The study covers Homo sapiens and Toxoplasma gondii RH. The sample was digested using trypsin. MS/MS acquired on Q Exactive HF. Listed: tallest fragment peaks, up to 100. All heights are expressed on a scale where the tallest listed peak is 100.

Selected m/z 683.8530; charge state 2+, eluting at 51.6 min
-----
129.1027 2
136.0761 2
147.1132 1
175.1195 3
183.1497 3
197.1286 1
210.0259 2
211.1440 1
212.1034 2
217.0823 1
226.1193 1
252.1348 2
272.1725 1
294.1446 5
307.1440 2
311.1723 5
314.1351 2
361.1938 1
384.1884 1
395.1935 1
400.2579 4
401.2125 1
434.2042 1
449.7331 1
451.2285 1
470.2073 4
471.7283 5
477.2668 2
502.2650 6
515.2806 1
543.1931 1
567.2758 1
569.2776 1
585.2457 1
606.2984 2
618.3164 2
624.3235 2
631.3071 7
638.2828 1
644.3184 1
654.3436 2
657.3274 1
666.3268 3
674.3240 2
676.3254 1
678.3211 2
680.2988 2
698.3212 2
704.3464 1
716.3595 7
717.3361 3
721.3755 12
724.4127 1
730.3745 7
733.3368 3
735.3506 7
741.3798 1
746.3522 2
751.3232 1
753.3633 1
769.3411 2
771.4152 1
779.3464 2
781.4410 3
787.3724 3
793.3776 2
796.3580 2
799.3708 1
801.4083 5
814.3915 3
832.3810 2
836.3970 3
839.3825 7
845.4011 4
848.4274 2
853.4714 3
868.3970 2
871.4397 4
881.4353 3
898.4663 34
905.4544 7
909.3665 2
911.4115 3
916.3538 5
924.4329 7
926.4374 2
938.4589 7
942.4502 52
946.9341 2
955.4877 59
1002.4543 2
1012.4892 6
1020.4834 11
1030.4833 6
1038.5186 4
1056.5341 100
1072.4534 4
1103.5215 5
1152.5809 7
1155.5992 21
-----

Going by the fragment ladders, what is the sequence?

The precursor ion at m/z 683.8530 carries charge 2+, so its neutral mass is 1365.691 Da.

From a start of water plus a proton (19.018), the y ions read from the C-terminal end:
y1 175.1195: +156.1017 = R
y3 401.2125: +226.0930 = a gap that fits E + P (order open)
y4 502.2650: +101.0525 = T
y5 631.3071: +129.0421 = E
y6 730.3745: +99.0674 = V
y7 801.4083: +71.0338 = A
y8 898.4663: +97.0580 = P
y9 955.4877: +57.0214 = G
y10 1056.5341: +101.0464 = T
y11 1155.5992: +99.0651 = V
Last y ion to MH+: 211.10 = a gap that fits N + P (order open)

b-ion ladder, read starting at the N-terminus, from a single proton (1.007):
b2 212.1034: +211.0961 = a gap that fits N + P (order open)
b3 311.1723: +99.0689 = V

Combined: <gap 211.0961>VTGPAVET<gap 226.0930>R. These steps give only the mass of each gap.

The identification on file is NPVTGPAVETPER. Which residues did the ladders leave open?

211.0961: NP, 211.096 by calculation
226.0930: PE, 226.095 by calculation
Calculated mass 1365.689 Da; observed 1365.691 Da.

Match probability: 99%
Ions assigned: 175.1195 is y1; 197.1286 is PV internal; 212.1034 is b2; 226.1193 is GPA internal; 294.1446 is b3-NH3; 311.1723 is b3; 384.1884 is y3-NH3; 395.1935 is b4-NH3; 401.2125 is y3; 449.7331 is y8^2; 451.2285 is b5-H2O; 502.2650 is y4; 618.3164 is y12-NH3^2; 631.3071 is y5; 730.3745 is y6; 801.4083 is y7; 881.4353 is y8-NH3; 898.4663 is y8; 938.4589 is y9-NH3; 955.4877 is y9; 1038.5186 is y10-H2O; 1056.5341 is y10; 1155.5992 is y11
Likely also present: SEPIPESNDGPVK (2+), giving 147.1132 is y1; 217.0823 is b2; 314.1351 is b3; 400.2579 is y4; 515.2806 is y5; 716.3595 is y7; 845.4011 is y8; 942.4502 is y9